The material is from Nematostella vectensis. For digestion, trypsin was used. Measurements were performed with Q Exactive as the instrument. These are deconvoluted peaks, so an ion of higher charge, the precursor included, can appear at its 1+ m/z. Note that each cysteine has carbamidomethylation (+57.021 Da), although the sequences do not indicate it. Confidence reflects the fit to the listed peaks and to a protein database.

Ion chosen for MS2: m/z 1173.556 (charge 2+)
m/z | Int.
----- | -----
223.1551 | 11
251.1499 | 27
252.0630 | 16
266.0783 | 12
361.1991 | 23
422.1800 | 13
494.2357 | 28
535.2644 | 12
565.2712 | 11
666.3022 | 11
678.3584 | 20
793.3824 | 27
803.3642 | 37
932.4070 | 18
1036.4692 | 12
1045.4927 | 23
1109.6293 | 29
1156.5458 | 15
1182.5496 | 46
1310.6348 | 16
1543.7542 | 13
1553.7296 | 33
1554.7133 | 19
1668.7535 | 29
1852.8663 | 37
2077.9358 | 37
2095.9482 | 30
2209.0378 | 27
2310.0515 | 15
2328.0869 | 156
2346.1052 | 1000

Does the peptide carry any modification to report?
Negative.

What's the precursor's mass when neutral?
2345.097 Da, which is the difference m/z − 1.00728 multiplied by 2.

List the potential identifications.
- HLQDAIDNEKHLEHMLSCR: 99%

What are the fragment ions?
a2+ (223.16), b2+ (251.15), b3-H2O+ (361.20), y3+ (422.18), b4+ (494.24), y4+ (535.26), b5+ (565.27), y5+ (666.30), b6+ (678.36), b7+ (793.38), y6+ (803.36), y7+ (932.41), b9+ (1036.47), y8+ (1045.49), y9+ (1182.55), y10+ (1310.63), b13+ (1543.75), y12+ (1553.73), y13+ (1668.75), y15+ (1852.87), y17-H2O+ (2077.94), y17+ (2095.95), y18+ (2209.04), prec+ (2346.11)

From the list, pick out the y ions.
y3, y4, y5, y6, y7, y8, y9, y10, y12, y13, y15, y17 and y18.

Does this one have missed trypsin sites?
Cleavage did not occur after K10; the total is 1.

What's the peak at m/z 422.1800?
Peak at m/z 422.1800, assigned y3+: the last 3 residues (SCR), charge 1+.

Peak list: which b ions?
b2, b4, b5, b6, b7, b9 and b13.